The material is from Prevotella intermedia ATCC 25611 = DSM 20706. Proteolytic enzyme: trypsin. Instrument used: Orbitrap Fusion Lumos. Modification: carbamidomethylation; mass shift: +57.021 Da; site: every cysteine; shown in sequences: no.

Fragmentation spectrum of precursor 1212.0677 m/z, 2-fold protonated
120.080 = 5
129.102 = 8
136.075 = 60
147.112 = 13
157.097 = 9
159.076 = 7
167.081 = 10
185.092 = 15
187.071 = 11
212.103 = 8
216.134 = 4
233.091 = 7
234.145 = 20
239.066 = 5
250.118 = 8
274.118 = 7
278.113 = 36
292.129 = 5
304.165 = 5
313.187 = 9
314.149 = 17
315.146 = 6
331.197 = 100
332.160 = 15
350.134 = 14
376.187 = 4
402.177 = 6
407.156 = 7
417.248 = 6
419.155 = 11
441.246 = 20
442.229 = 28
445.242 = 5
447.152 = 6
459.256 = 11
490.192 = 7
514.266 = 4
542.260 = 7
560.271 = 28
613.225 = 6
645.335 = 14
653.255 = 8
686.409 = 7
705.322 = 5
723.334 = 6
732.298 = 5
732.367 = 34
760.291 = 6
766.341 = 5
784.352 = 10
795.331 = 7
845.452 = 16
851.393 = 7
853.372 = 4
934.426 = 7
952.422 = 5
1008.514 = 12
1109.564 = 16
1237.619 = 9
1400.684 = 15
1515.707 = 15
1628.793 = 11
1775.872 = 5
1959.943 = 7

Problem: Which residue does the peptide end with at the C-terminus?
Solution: Lysine (K).

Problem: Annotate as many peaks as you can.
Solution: 147.11 [y1 +K] | 234.15 [y2 +S] | 331.20 [y3 +P] | 459.26 [y4 +Q] | 645.34 [y5 +W] | 732.37 [y6 +S] | 845.45 [y7 +L] | 1008.51 [y8 +Y] | 1109.56 [y9 +T] | 1237.62 [y10 +Q] | 1400.68 [y11 +Y] | 1515.71 [y12 +D] | 1628.79 [y13 +L] | 1775.87 [y14 +F] | 1959.94 [y16 +PS] | 187.07 [b2 +GE] | 350.13 [b3 +Y] | 795.33 [b7] | 129.10 [y1-H2O] | 216.13 [y2-H2O] | 313.19 [y3-H2O] | 441.25 [y4-H2O] | 442.23 [y4-NH3] | 447.15 [b4-NH3] | 159.08 [a2] | 157.10 [int. PS-CO] | 167.08 [int. PS-H2O] | 185.09 [int. PS] | 212.10 [int. NP] | 250.12 [int. YN-CO] | 274.12 [int. SW] | 278.11 [int. YN] | 292.13 [int. YQ] | 314.15 [int. PSF-H2O] | 315.15 [int. WQ] | 332.16 [int. PSF] | 376.19 [int. FLD] | 402.18 [int. SWQ] | 407.16 [int. EYN] | 445.24 [int. PSFL] | 560.27 [int. PSFLD] | 723.33 [int. PSFLDY] | 120.08 [imm(F)] | 136.08 [imm(Y)]

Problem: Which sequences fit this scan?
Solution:
1. GEYNPSFLDYQTYLSWQPSK - 0.99